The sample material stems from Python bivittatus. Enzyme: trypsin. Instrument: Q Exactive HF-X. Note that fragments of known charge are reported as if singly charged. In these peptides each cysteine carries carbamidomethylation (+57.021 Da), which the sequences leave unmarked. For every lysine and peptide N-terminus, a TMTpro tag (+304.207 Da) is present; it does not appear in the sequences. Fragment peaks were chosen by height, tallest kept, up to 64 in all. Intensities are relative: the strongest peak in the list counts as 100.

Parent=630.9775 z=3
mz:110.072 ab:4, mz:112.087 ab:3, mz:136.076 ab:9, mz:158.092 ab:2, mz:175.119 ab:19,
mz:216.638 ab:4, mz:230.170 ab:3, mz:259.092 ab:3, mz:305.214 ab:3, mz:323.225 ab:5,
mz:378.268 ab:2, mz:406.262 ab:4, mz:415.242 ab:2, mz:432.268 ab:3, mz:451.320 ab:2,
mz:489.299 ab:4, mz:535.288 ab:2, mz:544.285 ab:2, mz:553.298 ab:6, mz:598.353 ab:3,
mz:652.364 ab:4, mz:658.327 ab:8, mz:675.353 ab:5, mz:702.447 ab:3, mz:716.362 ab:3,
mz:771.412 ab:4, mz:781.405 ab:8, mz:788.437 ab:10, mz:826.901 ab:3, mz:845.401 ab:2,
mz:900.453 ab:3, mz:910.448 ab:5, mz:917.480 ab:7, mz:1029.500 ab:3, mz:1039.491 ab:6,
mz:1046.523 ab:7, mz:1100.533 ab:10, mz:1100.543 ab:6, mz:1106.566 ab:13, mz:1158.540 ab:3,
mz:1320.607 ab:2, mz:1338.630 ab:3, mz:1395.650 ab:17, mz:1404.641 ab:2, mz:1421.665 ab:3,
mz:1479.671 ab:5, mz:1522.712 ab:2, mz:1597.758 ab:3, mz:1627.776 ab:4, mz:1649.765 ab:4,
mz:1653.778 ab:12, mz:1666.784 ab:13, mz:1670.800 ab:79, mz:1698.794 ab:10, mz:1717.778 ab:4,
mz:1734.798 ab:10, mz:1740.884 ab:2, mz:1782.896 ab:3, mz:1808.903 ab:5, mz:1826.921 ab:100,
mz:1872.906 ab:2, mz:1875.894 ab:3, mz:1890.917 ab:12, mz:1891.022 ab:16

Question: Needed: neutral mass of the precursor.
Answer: Subtract 1.00728 from the m/z and multiply the result by 3: 1889.911 Da.

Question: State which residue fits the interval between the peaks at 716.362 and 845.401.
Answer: Taking the difference yields 129.039, in agreement with glutamate (E), residue mass 129.043.

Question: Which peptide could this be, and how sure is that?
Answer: TM[Oxidation]YEEEINETRR (secure)

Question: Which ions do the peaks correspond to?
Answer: imm(R-NH3) (112.087), imm(Y) (136.076), y1-NH3 (158.092), y1 (175.119), y3++ (216.638), intact tag (305.214), a1 (378.268), b1 (406.262), y3-NH3 (415.242), y3 (432.268), b2-CH4SO (489.299), b2-H2O (535.288), y4-NH3 (544.285), b2 (553.298), b3-CH4SO (652.364), y5-NH3 (658.327), y5 (675.353), b3 (716.362), y6-NH3 (771.412), b4-CH4SO (781.405), y6 (788.437), b4 (845.401), y7-NH3 (900.453), b5-CH4SO (910.448), y7 (917.480), y8-NH3 (1029.500), b6-CH4SO (1039.491), y8 (1046.523), y9-NH3 (1158.540), y10-H2O (1320.607), y10 (1338.630), y11-CH4SO (1421.665), b11-H2O (1698.794), p (1890.917)

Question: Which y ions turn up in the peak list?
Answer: y1, y3, y5, y6, y7, y8 and y10.

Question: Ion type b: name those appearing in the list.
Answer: b1, b2, b3 and b4.

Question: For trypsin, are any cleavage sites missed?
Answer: Uncut after R11; total 1.

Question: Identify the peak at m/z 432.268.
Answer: That peak, m/z 432.268, is y3: the last 3 residues (TRR), charge 1+.